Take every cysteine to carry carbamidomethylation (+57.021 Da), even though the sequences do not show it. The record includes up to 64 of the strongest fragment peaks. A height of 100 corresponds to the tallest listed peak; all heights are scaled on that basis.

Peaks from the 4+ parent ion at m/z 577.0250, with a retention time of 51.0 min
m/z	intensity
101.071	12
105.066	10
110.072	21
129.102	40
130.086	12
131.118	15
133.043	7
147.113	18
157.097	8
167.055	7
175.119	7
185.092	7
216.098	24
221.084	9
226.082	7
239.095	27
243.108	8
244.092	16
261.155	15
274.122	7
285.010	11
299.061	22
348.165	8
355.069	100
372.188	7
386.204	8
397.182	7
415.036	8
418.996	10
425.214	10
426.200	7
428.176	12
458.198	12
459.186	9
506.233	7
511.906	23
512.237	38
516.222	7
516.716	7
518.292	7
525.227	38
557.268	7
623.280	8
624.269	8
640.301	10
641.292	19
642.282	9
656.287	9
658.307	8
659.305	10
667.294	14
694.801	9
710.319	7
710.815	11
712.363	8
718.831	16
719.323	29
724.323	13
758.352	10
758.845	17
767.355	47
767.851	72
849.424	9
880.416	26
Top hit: SQNQVTIPSQ[Deamidated]DQEHGHKENK
ID confidence: about even, 45%
Competing matches: SQNQVTIPSQDQ[Deamidated]EHGHKENK - about even, 45%; SQN[Deamidated]QVTIPSQDQEHGHKENK - less likely, 5%
Protein match: Semenogelin-2 (SEMG2, Q02383)
Position in protein: 446-465
Species: Homo sapiens
Precursor neutral mass: 2304.071 Da
Peaks accounted for, assuming the first:
* 147.113 = y1
* 261.155 = y2
* 518.292 = y4
* 712.363 = y6
* 849.424 = y7
* 425.214 = y7 2+
* 719.323 = y12 2+
* 767.851 = y13 2+
* 512.237 = y13 3+
* 216.098 = b2
* 458.198 = b4
* 557.268 = b5
* 658.307 = b6
* 129.102 = y1-H2O
* 130.086 = y1-NH3
* 372.188 = y3-H2O
* 667.294 = y11-NH3 2+
* 710.319 = y12-H2O 2+
* 710.815 = y12-NH3 2+
* 758.845 = y13-H2O 2+
* 640.301 = b6-H2O
* 641.292 = b6-NH3
* 101.071 = imm Q
* 110.072 = imm H

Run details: Sample: Homo sapiens. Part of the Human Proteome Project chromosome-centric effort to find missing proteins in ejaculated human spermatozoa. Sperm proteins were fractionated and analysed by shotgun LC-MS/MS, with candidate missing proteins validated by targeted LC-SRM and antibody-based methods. Recorded for this sample: material: ejaculated spermatozoa. The proteins underwent trypsin digestion. These are HCD spectra.